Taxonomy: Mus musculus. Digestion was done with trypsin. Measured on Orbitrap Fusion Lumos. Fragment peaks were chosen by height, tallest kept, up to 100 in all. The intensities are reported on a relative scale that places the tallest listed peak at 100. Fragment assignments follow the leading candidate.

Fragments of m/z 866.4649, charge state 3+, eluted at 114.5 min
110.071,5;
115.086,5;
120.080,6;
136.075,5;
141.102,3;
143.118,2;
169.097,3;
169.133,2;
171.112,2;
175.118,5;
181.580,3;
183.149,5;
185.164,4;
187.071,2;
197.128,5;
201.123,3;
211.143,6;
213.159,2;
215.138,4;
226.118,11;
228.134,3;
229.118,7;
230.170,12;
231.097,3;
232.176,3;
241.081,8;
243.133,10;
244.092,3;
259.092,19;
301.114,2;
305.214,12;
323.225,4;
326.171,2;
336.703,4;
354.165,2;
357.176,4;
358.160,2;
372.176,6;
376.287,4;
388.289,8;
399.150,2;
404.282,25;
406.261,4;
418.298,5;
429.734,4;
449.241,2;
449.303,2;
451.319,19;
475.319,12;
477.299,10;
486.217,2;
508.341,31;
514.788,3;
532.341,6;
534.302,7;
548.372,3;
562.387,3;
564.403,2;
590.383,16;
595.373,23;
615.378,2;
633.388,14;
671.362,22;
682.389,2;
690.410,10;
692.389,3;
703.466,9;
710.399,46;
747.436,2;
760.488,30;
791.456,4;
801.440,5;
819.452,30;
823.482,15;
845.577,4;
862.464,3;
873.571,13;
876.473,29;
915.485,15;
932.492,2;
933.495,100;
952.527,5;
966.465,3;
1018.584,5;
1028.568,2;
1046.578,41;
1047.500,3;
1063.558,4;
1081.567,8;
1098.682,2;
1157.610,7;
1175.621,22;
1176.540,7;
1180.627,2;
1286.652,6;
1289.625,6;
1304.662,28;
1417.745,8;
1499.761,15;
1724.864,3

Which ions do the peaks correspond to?
451.319 y1 +K[+304.2071], 508.341 y2 +G, 595.373 y3 +S, 710.399 y4 +N[+0.9840], 823.482 y5 +L, 952.527 y6 +E, 1081.567 y7 +E, 1180.627 y8 +V, 404.282 b1 +[+304.2071]-V, 475.319 b2 +A, 532.341 b3 +G, 633.388 b4 +T, 690.410 b5 +G, 819.452 b6 +E, 876.473 b7 +G, 933.495 b8 +G, 1046.578 b9 +L, 1175.621 b10 +E, 1304.662 b11 +E, 1417.745 b12 +L, 692.389 y4-H2O, 1063.558 y7-H2O, 615.378 b4-H2O, 801.440 b6-H2O, 915.485 b8-H2O, 1028.568 b9-H2O, 1157.610 b10-H2O, 1286.652 b11-H2O, 376.287 a1, 791.456 a6, 1018.584 a9, 143.118 internal-GL-CO, 171.112 internal-GL, 185.164 internal-LV-CO, 187.071 internal-GE, 201.123 internal-VE-CO, 213.159 internal-LV, 215.138 internal-LE-CO, 228.134 internal-GGL, 229.118 internal-VE, 231.097 internal-EE-CO, 241.081 internal-EE-H2O, 243.133 internal-LE, 244.092 internal-GEG, 259.092 internal-EE, 301.114 internal-GEGG, 354.165 internal-LEE-H2O, 357.176 internal-EGGL, 358.160 internal-VEE, 372.176 internal-LEE, 305.214 cleaved tag

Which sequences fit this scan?
[+304.2071]-VAGTGEGGLEELVEELN[+0.9840]SGK[+304.2071]
P(correct): 0.99
Other possibilities: nothing close

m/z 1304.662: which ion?
The peak at m/z 1304.662 is b11: the first 11 residues (VAGTGEGGLEE), charge 1+.

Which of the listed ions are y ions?
y1, y2, y3, y4, y5, y6, y7 and y8.